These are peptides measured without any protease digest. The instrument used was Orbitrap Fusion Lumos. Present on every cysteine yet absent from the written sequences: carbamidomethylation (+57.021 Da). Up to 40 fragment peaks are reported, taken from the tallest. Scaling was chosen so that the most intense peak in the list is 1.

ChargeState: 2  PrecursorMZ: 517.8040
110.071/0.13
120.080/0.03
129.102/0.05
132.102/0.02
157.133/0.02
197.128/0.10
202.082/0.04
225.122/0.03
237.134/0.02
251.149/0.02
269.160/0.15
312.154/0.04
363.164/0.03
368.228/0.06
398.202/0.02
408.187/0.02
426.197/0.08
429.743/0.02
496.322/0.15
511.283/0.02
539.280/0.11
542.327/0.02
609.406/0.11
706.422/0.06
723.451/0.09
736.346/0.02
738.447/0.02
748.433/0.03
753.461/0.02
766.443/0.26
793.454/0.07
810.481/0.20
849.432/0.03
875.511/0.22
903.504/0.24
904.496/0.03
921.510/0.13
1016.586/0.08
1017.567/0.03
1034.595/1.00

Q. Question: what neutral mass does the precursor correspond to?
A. Subtract 1.00728 from the m/z and multiply the result by 2: 1033.593 Da.

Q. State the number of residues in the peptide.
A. A total of 9 residues.

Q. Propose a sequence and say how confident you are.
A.
- [Gln->pyro-Glu]-QLSNLKVHL - 99%

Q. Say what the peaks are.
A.
132.10 → y1
269.16 → y2
368.23 → y3
496.32 → y4
609.41 → y5
723.45 → y6
810.48 → y7
225.12 → b2
312.15 → b3
426.20 → b4
539.28 → b5
766.44 → b7
903.50 → b8
251.15 → y2-H2O
706.42 → y6-NH3
793.45 → y7-NH3
408.19 → b4-H2O
748.43 → b7-H2O
197.13 → a2
398.20 → a4
511.28 → a5
738.45 → a7
875.51 → a8
1034.60 → p
202.08 → internal SN
237.13 → internal VH
110.07 → imm. H